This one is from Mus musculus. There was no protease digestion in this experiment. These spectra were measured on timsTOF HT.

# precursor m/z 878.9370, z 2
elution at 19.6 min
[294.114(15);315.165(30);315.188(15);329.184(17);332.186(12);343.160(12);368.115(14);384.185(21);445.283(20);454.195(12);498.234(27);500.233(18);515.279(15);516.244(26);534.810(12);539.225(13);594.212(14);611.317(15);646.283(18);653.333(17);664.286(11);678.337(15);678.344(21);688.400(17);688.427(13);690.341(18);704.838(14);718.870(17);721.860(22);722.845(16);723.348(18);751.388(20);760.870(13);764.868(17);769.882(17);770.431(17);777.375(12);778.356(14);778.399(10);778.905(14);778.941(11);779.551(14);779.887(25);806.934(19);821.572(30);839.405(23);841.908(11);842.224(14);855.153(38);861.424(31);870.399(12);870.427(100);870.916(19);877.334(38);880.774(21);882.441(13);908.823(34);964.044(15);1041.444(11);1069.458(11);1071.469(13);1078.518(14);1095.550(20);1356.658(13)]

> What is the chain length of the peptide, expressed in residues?
The peptide has 15 residues.

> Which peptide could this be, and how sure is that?
SNLSNFNYERSLQGK
P(correct): 0.99

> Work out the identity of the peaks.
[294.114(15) [n/a];315.165(30) [b3];315.188(15) [n/a];329.184(17) [internal SLQ];332.186(12) [y3];343.160(12) [n/a];368.115(14) [n/a];384.185(21) [b4-H2O];445.283(20) [y4];454.195(12) [n/a];498.234(27) [b5-H2O];500.233(18) [n/a];515.279(15) [y5-NH3];516.244(26) [b5];534.810(12) [n/a];539.225(13) [internal NFNY];594.212(14) [n/a];611.317(15) [n/a];646.283(18) [b6-NH3];653.333(17) [n/a];664.286(11) [n/a];678.337(15) [y11 2+];678.344(21) [n/a];688.400(17) [y6];688.427(13) [n/a];690.341(18) [n/a];704.838(14) [b12-NH3 2+];718.870(17) [n/a];721.860(22) [y12 2+];722.845(16) [n/a];723.348(18) [n/a];751.388(20) [n/a];760.870(13) [n/a];764.868(17) [n/a];769.882(17) [y13-NH3 2+];770.431(17) [n/a];777.375(12) [b13 2+];778.356(14) [n/a];778.399(10) [y13 2+];778.905(14) [y13 2+ 13C];778.941(11) [n/a];779.551(14) [n/a];779.887(25) [n/a];806.934(19) [n/a];821.572(30) [n/a];839.405(23) [n/a];841.908(11) [n/a];842.224(14) [n/a];855.153(38) [n/a];861.424(31) [n/a];870.399(12) [n/a];870.427(100) [parent-NH3 2+];870.916(19) [n/a];877.334(38) [n/a];880.774(21) [n/a];882.441(13) [n/a];908.823(34) [n/a];964.044(15) [n/a];1041.444(11) [n/a];1069.458(11) [b9];1071.469(13) [n/a];1078.518(14) [n/a];1095.550(20) [n/a];1356.658(13) [n/a]]